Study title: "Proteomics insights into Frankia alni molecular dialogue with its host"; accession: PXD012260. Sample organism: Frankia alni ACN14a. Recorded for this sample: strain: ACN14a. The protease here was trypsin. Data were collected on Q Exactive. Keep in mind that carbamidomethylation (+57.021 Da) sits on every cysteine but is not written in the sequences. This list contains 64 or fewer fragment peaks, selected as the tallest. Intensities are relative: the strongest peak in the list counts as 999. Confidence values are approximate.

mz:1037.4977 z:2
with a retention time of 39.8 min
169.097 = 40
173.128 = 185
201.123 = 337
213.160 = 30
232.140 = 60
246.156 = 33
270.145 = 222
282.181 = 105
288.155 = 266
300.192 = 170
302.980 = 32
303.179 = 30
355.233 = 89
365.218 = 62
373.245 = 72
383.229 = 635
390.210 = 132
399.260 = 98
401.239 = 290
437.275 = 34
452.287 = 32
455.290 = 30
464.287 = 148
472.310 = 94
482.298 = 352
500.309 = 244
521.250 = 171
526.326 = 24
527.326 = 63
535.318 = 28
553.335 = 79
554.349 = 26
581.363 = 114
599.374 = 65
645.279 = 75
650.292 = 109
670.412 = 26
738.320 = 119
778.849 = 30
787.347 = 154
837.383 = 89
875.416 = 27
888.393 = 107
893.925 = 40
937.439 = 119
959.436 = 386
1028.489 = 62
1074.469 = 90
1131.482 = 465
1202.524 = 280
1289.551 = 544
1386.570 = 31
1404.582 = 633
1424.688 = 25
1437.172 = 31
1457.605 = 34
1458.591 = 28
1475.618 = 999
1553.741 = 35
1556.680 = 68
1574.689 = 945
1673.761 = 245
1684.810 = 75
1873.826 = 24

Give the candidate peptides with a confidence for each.
TVSLVVADSAGDATHEMSAGR [very high, 99%]

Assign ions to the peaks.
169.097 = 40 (unknown)
173.128 = 185 (a2)
201.123 = 337 (b2)
213.160 = 30 (int(LV))
232.140 = 60 (y2)
246.156 = 33 (unknown)
270.145 = 222 (b3-H2O)
282.181 = 105 (int(VSL-H2O))
288.155 = 266 (b3)
300.192 = 170 (int(VSL))
302.980 = 32 (unknown)
303.179 = 30 (y3)
355.233 = 89 (unknown)
365.218 = 62 (unknown)
373.245 = 72 (a4)
383.229 = 635 (b4-H2O)
390.210 = 132 (y4)
399.260 = 98 (int(VSLV))
401.239 = 290 (b4)
437.275 = 34 (unknown)
452.287 = 32 (unknown)
455.290 = 30 (unknown)
464.287 = 148 (unknown)
472.310 = 94 (a5)
482.298 = 352 (b5-H2O)
500.309 = 244 (b5)
521.250 = 171 (y5)
526.326 = 24 (unknown)
527.326 = 63 (unknown)
535.318 = 28 (unknown)
553.335 = 79 (unknown)
554.349 = 26 (unknown)
581.363 = 114 (b6-H2O)
599.374 = 65 (b6)
645.279 = 75 (y13++)
650.292 = 109 (y6)
670.412 = 26 (b7)
738.320 = 119 (y15++)
778.849 = 30 (y16-H2O++)
787.347 = 154 (y7)
837.383 = 89 (y17++)
875.416 = 27 (unknown)
888.393 = 107 (y8)
893.925 = 40 (y18++)
937.439 = 119 (y19++)
959.436 = 386 (y9)
1028.489 = 62 (precursor-H2O++)
1074.469 = 90 (y10)
1131.482 = 465 (y11)
1202.524 = 280 (y12)
1289.551 = 544 (y13)
1386.570 = 31 (y14-H2O)
1404.582 = 633 (y14)
1424.688 = 25 (b15)
1437.172 = 31 (unknown)
1457.605 = 34 (y15-H2O)
1458.591 = 28 (y15-NH3)
1475.618 = 999 (y15)
1553.741 = 35 (b16)
1556.680 = 68 (y16-H2O)
1574.689 = 945 (y16)
1673.761 = 245 (y17)
1684.810 = 75 (unknown)
1873.826 = 24 (unknown)

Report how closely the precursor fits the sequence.
Theory gives m/z 1037.4971; the error is then +0.6 ppm.

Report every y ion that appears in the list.
y2, y3, y4, y5, y6, y7, y8, y9, y10, y11, y12, y13, y14, y15, y16, y17, y18 and y19.

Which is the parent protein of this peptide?
Malto-oligosyltrehalose trehalohydrolase (treZ, Q0RNX1), residues 13 to 33.